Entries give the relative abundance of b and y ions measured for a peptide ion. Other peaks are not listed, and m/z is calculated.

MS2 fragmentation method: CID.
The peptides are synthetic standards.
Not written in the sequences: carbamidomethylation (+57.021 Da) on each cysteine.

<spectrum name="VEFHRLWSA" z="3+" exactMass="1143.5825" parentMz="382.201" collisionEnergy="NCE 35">
<mz>177.087 229.118 257.126 335.177 376.187 391.719 458.743 484.759 523.264 528.275 632.352 782.431</mz>
<relInt>6 7 2 2 18 2 47 19 29 100 2 1</relInt>
<ion>"y2" "b2" "b4++" "b5++" "b3" "b6++" "y7++" "b7++" "y8++" "b8++" "y5" "b6"</ion>
</spectrum>

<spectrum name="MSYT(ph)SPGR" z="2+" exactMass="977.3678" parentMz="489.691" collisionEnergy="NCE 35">
<mz>175.119 219.080 232.140 329.193 380.655 382.143 416.225 424.171 563.157 597.239 650.189 747.242 760.303 804.263 847.335</mz>
<relInt>23 37 7 85 79 21 100 41 8 38 35 15 72 8 73</relInt>
<ion>"y1" "b2" "y2" "y3" "y6++" "b3" "y4" "y7++" "b4" "y5" "b5" "b6" "y6" "b7" "y7"</ion>
</spectrum>

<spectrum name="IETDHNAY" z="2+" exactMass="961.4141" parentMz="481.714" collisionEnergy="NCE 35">
<mz>182.081 243.134 253.118 310.127 344.182 355.659 360.651 367.161 391.177 425.172 459.209 504.220 596.267 619.247 710.310 720.295 781.348 849.337</mz>
<relInt>31 43 4 1 3 2 2 2 23 1 25 6 3 4 7 100 49 10</relInt>
<ion>"y1" "b2" "y2" "y5++" "b3" "b6++" "y6++" "y3" "b7++" "y7++" "b4" "y4" "b5" "y5" "b6" "y6" "b7" "y7"</ion>
</spectrum>

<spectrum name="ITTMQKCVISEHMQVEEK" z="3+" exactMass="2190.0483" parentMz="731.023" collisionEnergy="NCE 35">
<mz>276.155 316.187 382.186 405.198 432.209 447.227 450.716 481.744 504.266 515.237 538.286 558.753 575.286 581.802 615.295 632.325 646.323 664.829 703.381 714.852 744.845 763.365 780.373 808.892 844.402 863.411 872.921 893.936 900.424 938.442 958.457 962.480 988.966 1022.979 1029.467 1075.564 1116.499 1162.596 1229.583 1291.638 1328.651 1488.682</mz>
<relInt>24 7 2 9 9 6 15 4 19 19 11 28 15 7 31 30 39 22 35 87 9 28 6 22 20 11 24 9 19 20 100 19 93 41 7 7 31 6 7 30 2 4</relInt>
<ion>"y2" "b3" "y6++" "y3" "b7++" "b4" "y7++" "b8++" "y4" "y8++" "b9++" "y9++" "b5" "b10++" "y10++" "y5" "b11++" "y11++" "b6" "b12++" "y12++" "y6" "b13++" "y13++" "b14++" "b7" "y14++" "b15++" "y7" "y15++" "b16++" "b8" "y16++" "b17++" "y8" "b9" "y9" "b10" "y10" "b11" "y11" "y12"</ion>
</spectrum>

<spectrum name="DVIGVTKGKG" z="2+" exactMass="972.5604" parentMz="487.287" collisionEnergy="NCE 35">
<mz>204.134 215.103 261.156 295.187 323.698 328.187 357.213 380.240 385.208 389.251 429.774 449.771 490.298 585.324 589.367 646.388 759.472 770.441</mz>
<relInt>1 37 7 3 6 10 3 100 15 6 10 4 4 2 14 95 35 2</relInt>
<ion>"y2" "b2" "y3" "y6++" "y7++" "b3" "b7++" "y8++" "b4" "y4" "y9++" "b9++" "y5" "b6" "y6" "y7" "y8" "b8"</ion>
</spectrum>

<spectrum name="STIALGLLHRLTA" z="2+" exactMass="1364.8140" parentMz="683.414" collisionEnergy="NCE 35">
<mz>302.171 355.719 373.208 412.261 440.772 460.288 486.292 497.314 531.825 532.832 543.314 588.367 589.374 597.347 638.890 656.398 710.431 769.482 823.515 880.536 906.541 993.620 1062.642 1064.657 1175.726 1177.742</mz>
<relInt>6 13 14 3 8 32 5 12 70 24 6 69 17 62 100 13 47 5 20 100 22 25 8 14 2 2</relInt>
<ion>"b3" "y6++" "b4" "y7++" "y8++" "y4" "b5" "y9++" "b10++" "y10++" "b6" "b11++" "y11++" "y5" "b12++" "b7" "y6" "b8" "y7" "y8" "b9" "y9" "b10" "y10" "b11" "y11"</ion>
</spectrum>

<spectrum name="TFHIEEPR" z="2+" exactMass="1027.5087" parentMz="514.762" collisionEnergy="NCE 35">
<mz>175.119 249.123 272.172 386.182 390.704 401.214 464.238 499.266 530.257 628.309 643.341 757.352 780.400</mz>
<relInt>2 2 45 22 100 5 4 12 23 5 29 31 13</relInt>
<ion>"y1" "b2" "y2" "b3" "y6++" "y3" "y7++" "b4" "y4" "b5" "y5" "b6" "y6"</ion>
</spectrum>